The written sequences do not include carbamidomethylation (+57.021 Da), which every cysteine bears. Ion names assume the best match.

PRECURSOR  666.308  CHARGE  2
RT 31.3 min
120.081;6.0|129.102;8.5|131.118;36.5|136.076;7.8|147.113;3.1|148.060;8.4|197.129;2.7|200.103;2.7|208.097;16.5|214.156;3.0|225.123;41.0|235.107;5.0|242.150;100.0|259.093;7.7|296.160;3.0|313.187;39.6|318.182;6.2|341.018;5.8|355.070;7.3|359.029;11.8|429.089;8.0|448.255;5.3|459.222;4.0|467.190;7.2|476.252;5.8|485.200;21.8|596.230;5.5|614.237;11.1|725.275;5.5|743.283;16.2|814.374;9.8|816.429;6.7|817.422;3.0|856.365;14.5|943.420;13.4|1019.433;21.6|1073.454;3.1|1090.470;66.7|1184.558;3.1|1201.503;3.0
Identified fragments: 136.076 immonium Y, 148.060 y1, 200.103 int QA, 214.156 a2, 225.123 b2-NH3, 235.107 int AY, 242.150 b2, 259.093 y2-H2O, 296.160 b3-NH3, 313.187 b3, 448.255 a4, 459.222 b4-NH3, 467.190 y4-H2O, 476.252 b4, 485.200 y4, 596.230 y5-H2O, 614.237 y5, 725.275 y6-H2O, 743.283 y6, 856.365 y7, 1019.433 y8, 1090.470 y9, 1184.558 b10, 1201.503 y10-NH3
Proposed sequence: LQAYLEEHAEE 99%
Mods: none
Monoisotopic mass: 1330.6041 Da
Protein: SAP domain-containing ribonucleoprotein (SARNP, P82979)
Taxon: Homo sapiens

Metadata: Species of origin: Homo sapiens. Acquired with HCD fragmentation.